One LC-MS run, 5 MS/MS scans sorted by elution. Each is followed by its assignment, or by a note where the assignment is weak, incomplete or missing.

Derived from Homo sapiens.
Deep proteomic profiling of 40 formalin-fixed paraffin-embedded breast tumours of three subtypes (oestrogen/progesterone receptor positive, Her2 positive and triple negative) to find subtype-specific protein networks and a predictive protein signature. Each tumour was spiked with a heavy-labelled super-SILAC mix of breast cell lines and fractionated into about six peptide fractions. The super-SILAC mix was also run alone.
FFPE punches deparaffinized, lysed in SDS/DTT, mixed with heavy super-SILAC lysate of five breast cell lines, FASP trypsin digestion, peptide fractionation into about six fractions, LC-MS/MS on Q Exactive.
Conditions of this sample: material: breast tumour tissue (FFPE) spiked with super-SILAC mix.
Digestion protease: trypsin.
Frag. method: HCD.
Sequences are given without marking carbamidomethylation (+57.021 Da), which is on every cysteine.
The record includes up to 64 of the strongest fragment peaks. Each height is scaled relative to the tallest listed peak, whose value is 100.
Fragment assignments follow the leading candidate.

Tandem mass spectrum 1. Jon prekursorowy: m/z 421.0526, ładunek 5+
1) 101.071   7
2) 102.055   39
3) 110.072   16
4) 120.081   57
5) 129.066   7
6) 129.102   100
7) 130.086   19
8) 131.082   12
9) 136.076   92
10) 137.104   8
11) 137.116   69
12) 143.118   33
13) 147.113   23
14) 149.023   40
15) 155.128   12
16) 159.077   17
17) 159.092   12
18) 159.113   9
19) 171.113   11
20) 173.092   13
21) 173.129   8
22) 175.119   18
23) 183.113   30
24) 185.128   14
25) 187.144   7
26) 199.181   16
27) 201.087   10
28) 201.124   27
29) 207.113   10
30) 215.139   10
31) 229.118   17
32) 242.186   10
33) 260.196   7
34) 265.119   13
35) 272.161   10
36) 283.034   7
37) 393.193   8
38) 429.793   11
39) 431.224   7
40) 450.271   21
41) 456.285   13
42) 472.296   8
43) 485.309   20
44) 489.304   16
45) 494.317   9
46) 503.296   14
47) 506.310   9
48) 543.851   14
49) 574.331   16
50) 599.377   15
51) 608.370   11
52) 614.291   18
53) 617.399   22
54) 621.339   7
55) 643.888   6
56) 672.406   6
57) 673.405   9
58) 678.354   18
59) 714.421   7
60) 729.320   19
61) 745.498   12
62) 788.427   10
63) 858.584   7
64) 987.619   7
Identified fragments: 147.113 = y1, 260.196 = y2, 489.304 = y5, 617.399 = y6, 745.498 = y7, 858.584 = y8, 429.793 = y8 2+, 987.619 = y9, 494.317 = y9 2+, 543.851 = y10 2+, 608.370 = y11 2+, 643.888 = y12 2+, 159.077 = b2, 272.161 = b3, 714.421 = b8, 129.102 = y1-H2O, 130.086 = y1-NH3, 242.186 = y2-H2O, 485.309 = y9-H2O 2+, 131.082 = a2, 102.055 = imm(E)
Leading candidate: TGLIKGSGTAEVELKKGATLK, probability 99%
Formula: C92H165N25O30
Protein's organism: Homo sapiens
Observed mass: 2100.227 Da

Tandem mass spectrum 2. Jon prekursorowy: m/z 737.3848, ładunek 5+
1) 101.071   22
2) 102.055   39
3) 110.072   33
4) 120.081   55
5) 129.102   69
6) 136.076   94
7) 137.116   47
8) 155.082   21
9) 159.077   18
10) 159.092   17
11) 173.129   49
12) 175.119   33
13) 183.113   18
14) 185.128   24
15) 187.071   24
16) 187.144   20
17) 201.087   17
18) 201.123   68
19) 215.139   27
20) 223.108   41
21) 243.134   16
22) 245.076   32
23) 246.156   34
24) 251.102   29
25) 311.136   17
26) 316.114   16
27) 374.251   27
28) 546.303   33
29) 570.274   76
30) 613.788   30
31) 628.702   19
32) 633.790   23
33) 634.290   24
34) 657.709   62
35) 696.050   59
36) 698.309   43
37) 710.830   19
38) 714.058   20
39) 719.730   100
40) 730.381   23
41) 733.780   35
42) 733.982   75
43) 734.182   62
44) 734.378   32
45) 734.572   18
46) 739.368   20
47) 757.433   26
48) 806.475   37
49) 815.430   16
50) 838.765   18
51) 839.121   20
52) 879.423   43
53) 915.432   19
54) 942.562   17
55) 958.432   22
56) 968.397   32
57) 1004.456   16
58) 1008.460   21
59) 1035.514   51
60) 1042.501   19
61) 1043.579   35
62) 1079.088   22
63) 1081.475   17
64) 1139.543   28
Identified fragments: 175.119 = y1, 246.156 = y2, 806.475 = y14 2+, 628.702 = y17 3+, 657.709 = y18 3+, 1043.579 = y19 2+, 696.050 = y19 3+, 1079.088 = y20 2+, 719.730 = y20 3+, 757.433 = y21 3+, 838.765 = y23 3+, 311.136 = b3-NH3, 968.397 = b8-NH3, 1081.475 = b9-NH3, 633.790 = b11-H2O 2+, 634.290 = b11-NH3 2+, 698.309 = b12-H2O 2+, 101.071 = a1, 733.780 = precursor-H2O 5+, 733.982 = precursor-NH3 5+, 316.114 = internal-ADE, 102.055 = imm(E), 734.182 = precursor-NH3 5+ isotope, 734.378 = precursor-NH3 5+ 2nd isotope, 734.572 = precursor-NH3 5+ 3rd isotope
Leading candidate: QAQQERDELADEIAN(deam)SSGKGALALEEKRRLEAR, probability 45%; else Q(deam)AQQERDELADEIANSSGKGALALEEKRRLEAR, probability 30%; else QAQQ(deam)ERDELADEIANSSGKGALALEEKRRLEAR, probability 5%
Observed mass: 3681.888 Da

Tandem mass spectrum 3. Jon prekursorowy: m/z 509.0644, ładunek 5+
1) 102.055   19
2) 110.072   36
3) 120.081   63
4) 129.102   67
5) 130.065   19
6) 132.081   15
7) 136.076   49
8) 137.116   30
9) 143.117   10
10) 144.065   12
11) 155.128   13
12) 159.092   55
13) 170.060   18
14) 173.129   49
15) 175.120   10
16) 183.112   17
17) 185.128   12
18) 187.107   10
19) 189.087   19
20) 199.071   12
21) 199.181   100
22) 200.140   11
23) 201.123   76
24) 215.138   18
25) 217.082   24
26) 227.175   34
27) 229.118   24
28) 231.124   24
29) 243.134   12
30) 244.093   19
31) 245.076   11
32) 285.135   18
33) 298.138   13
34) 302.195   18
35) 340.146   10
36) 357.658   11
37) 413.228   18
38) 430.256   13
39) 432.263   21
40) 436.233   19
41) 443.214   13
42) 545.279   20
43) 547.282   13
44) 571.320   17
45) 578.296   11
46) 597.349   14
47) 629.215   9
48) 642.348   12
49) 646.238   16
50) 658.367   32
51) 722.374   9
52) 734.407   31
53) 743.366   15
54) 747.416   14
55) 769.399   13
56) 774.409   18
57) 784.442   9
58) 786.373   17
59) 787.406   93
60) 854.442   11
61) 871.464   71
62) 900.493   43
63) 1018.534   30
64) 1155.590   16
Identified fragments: 432.263 = y3, 547.282 = y4, 774.409 = y6, 871.464 = y7, 436.233 = y7 2+, 1018.534 = y8, 1155.590 = y9, 578.296 = y9 2+, 642.348 = y10 2+, 734.407 = y12 2+, 646.238 = b5, 129.102 = y1-H2O, 854.442 = y7-NH3, 629.215 = b5-NH3, 413.228 = internal-KHF, 102.055 = imm(E), 110.072 = imm(H), 120.081 = imm(F), 159.092 = imm(W)
Leading candidate: WTDENIDTVALKHFPNIDREK, probability 90%
Formula: C113H173N31O36
Protein's organism: Homo sapiens
Observed mass: 2540.286 Da

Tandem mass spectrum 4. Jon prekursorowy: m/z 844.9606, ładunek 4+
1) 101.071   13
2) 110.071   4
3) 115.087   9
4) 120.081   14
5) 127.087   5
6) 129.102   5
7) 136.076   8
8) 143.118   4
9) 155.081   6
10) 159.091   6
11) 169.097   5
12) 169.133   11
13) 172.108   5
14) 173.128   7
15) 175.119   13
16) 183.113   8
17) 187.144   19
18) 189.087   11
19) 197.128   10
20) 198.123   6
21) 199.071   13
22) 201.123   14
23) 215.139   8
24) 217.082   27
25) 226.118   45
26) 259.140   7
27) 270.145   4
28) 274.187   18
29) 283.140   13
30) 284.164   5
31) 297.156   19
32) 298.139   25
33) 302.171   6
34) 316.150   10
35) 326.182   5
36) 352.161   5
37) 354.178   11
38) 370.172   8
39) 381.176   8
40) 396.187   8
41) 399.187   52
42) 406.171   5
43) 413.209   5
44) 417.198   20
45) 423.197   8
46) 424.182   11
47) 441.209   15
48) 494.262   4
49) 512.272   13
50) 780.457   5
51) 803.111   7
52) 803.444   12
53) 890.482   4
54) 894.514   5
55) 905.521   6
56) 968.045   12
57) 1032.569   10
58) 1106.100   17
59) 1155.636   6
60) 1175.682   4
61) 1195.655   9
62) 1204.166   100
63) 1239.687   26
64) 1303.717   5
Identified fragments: 175.119 = y1, 274.187 = y2, 905.521 = y8, 780.457 = y13 2+, 894.514 = y15 2+, 968.045 = y16 2+, 1032.569 = y17 2+, 1106.100 = y18 2+, 1155.636 = y19 2+, 1204.166 = y20 2+, 803.111 = y20 3+, 1239.687 = y21 2+, 1303.717 = y22 2+, 217.082 = b2, 316.150 = b3, 417.198 = b4, 1195.655 = y20-NH3 2+, 199.071 = b2-H2O, 298.139 = b3-H2O, 399.187 = b4-H2O, 512.272 = b5-H2O, 189.087 = a2, 127.087 = internal-GP-CO, 155.081 = internal-GP, 169.097 = internal-AP, 169.133 = internal-PV-CO, 173.128 = internal-TV-CO, 183.113 = internal-TV-H2O, 187.144 = internal-TI-CO, 197.128 = internal-PV, 198.123 = internal-PQ-CO, 201.123 = internal-TV, 215.139 = internal-TI, 226.118 = internal-PQ, 283.140 = internal-GPQ, 297.156 = internal-PQA, 302.171 = internal-TVT, 354.178 = internal-GPQA, 370.172 = internal-SGPQ, 101.071 = imm(Q), 120.081 = imm(F), 803.444 = y20 3+ isotope
Leading candidate: DTVTISGPQAPVFEFVEQLRKEGVFAKEVR, probability 99%
Formula: C153H242N40O46
Protein's organism: Homo sapiens
Observed mass: 3375.813 Da

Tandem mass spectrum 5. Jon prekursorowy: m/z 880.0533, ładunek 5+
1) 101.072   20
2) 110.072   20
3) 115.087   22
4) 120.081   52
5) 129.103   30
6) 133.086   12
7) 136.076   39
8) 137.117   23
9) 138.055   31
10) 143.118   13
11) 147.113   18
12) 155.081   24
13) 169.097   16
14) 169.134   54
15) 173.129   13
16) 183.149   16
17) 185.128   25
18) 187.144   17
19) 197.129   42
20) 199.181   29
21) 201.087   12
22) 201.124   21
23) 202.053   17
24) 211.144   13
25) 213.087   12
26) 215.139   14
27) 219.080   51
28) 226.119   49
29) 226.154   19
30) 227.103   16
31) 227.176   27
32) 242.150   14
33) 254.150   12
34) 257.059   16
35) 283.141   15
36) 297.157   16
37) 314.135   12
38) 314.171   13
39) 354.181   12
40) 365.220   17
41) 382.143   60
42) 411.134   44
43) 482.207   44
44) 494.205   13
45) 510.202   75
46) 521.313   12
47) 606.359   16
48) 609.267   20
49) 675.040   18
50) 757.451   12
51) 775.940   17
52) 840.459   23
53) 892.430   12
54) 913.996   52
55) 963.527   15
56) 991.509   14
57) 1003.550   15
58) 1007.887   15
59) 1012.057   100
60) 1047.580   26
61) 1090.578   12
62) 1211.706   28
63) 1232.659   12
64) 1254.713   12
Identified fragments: 147.113 = y1, 365.220 = y3, 521.313 = y5, 775.940 = y13 2+, 840.459 = y14 2+, 913.996 = y15 2+, 963.527 = y16 2+, 1012.057 = y17 2+, 675.040 = y17 3+, 1047.580 = y18 2+, 129.103 = y1-H2O, 201.124 = y2-NH3, 1003.550 = y17-NH3 2+, 254.150 = internal-PGV, 283.141 = internal-GPQ, 297.157 = internal-PQA, 354.181 = internal-GPQA, 101.072 = imm(Q), 110.072 = imm(H), 120.081 = imm(F)
Leading candidate: CPPGVVPACHNSKDTVTISGPQAPVFEFVEQLRKEGVFAK, probability 60%
Observed mass: 4395.230 Da